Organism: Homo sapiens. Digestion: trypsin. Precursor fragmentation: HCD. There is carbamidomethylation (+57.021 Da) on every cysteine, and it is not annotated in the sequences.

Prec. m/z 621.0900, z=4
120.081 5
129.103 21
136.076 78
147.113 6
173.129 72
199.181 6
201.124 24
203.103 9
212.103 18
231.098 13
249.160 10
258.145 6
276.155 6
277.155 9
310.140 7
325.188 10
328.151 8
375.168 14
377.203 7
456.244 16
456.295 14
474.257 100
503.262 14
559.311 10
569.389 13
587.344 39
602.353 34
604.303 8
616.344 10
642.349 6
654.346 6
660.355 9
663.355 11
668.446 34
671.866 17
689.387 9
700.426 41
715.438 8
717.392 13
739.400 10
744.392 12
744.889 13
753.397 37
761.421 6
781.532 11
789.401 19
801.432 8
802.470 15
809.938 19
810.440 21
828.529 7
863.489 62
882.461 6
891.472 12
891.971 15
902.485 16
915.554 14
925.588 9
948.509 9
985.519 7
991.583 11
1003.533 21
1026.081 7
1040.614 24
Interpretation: KSLTETELTKPNYLYLLPTEK, high, 99%
Mods: none; Molecular formula: C114H185N25O36; Bond coverage: 14 of 20; Protein match: Oncostatin-M-specific receptor subunit beta (OSMR, Q99650); Residues: 825-845; Taxon: Homo sapiens; Measured neutral mass: 2480.331 Da
Interpreted peaks:
147.113  y1 +K
276.155  y2 +E
377.203  y3 +T
474.257  y4 +P
587.344  y5 +L
700.426  y6 +L
863.489  y7 +Y
559.311  b5
660.355  b6 +T
789.401  b7 +E
902.485  b8 +L
1003.533  b9 +T
671.866  b12(2+) +KPN
753.397  b13(2+) +Y
809.938  b14(2+) +L
891.472  b15(2+) +Y
129.103  y1-H2O
258.145  y2-H2O
456.244  y4-H2O
642.349  b6-H2O
985.519  b9-H2O
663.355  b12-NH3(2+)
744.392  b13-H2O(2+)
744.889  b13-NH3(2+)
801.432  b14-NH3(2+)
882.461  b15-H2O(2+)
173.129  internal SL-CO
201.124  internal SL
203.103  internal TE-CO
212.103  internal PN
231.098  internal TE
249.160  internal YL-CO
277.155  internal YL
310.140  internal PTE-H2O
328.151  internal PTE
375.168  internal PNY
503.262  internal KPNY
136.076  imm. Y
810.440  b14(2+) iso1
891.971  b15(2+) iso1